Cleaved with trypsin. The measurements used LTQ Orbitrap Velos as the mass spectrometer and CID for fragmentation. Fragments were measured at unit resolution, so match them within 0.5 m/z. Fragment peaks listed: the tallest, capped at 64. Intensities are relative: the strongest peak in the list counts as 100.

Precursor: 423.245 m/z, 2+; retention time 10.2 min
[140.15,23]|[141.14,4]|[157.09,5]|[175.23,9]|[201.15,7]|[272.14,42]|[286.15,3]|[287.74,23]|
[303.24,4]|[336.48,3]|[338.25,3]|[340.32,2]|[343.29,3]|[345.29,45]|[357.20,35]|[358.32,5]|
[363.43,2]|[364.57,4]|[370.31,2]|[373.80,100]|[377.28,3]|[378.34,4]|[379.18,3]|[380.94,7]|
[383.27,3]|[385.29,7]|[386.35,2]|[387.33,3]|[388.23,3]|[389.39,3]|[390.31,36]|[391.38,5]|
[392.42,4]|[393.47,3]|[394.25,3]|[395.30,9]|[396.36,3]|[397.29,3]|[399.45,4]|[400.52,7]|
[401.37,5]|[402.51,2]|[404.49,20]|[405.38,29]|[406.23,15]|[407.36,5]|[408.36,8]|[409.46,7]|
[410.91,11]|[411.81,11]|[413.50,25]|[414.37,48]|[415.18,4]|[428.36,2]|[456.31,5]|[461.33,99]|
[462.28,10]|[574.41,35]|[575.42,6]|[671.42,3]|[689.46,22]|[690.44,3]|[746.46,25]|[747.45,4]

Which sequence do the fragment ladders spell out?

A precursor at m/z 423.245 with charge 2+ means a neutral mass of 844.475 Da.

For the y series, read from the C-terminus and start from water plus a proton (19.018):
y1 175.23: +156.21 = R
y2 303.24: +128.01 = K/Q
y3 390.31: +87.07 = S
y4 461.33: +71.02 = A
y5 574.41: +113.08 = L/I
y6 689.46: +115.05 = D
y7 746.46: +57.00 = G
What is left from the last y ion to MH+: 99.02 = V

b series read N-terminus first; origin at a proton (1.007):
b ion 272.14: +271.13 = a mass that would fit D + R
b ion 385.29: +113.15 = L/I
b ion 456.31: +71.02 = A
Spacing between the final b ion and MH+ minus water: 371.16 = a gap of unknown composition

The matched sequence, VGDIASKR, has a theoretical mass of 844.477 Da. The steps do not tell L from I or K from Q, so the letters chosen there are not shown by the ladders.

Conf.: near certain, 99%
Assignments:
175.23  y1
303.24  y2
390.31  y3
461.33  y4
574.41  y5
287.74  y5(2+)
689.46  y6
345.29  y6(2+)
746.46  y7
373.80  y7(2+)
272.14  b3
385.29  b4
456.31  b5
140.15  b2-NH3
414.37  precursor-H2O(2+)
386.35  b4 M+1
391.38  y3 M+1
462.28  y4 M+1
575.42  y5 M+1
690.44  y6 M+1
747.45  y7 M+1